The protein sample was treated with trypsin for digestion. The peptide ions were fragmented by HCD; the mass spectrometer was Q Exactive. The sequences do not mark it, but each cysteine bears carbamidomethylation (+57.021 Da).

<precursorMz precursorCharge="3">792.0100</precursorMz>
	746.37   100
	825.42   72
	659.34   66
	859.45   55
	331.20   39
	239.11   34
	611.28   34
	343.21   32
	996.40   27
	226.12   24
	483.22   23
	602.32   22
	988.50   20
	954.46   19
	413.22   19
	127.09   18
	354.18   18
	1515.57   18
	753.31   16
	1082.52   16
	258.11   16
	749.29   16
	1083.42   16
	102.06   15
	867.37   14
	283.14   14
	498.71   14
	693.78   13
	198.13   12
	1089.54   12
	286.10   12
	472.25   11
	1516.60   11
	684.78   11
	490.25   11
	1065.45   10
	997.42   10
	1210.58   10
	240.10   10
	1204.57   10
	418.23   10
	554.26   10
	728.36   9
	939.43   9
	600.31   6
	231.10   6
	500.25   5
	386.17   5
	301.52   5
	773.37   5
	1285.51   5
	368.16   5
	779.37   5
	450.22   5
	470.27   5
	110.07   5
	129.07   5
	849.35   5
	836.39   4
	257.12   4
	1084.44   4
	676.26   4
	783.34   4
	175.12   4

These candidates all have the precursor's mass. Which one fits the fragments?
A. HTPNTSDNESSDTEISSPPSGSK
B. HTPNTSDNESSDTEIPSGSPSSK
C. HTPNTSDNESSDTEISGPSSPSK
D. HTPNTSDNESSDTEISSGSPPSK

Final answer: C, HTPNTSDNESSDTEISGPSSPSK. Tally of matched b and y ions: 16 for A, 16 for B, 19 for C and 17 for D.

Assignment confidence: good
Assignments: 746.37 y8; 659.34 y7; 859.45 y9; 331.20 y3; 239.11 b2; 996.40 b9; 602.32 y6; 988.50 y10; 1515.57 b14; 753.31 b7; 749.29 b14-H2O 2+; 1083.42 b10; 102.06 Imm-E; 867.37 b8; 498.71 b9 2+; 693.78 b13 2+; 1089.54 y11; 684.78 b13-H2O 2+; 1204.57 y12; 418.23 y4; 728.36 y8-H2O; 231.10 int TE; 1285.51 b12; 368.16 b7-H2O 2+; 450.22 b4; 110.07 Imm-H; 849.35 b8-H2O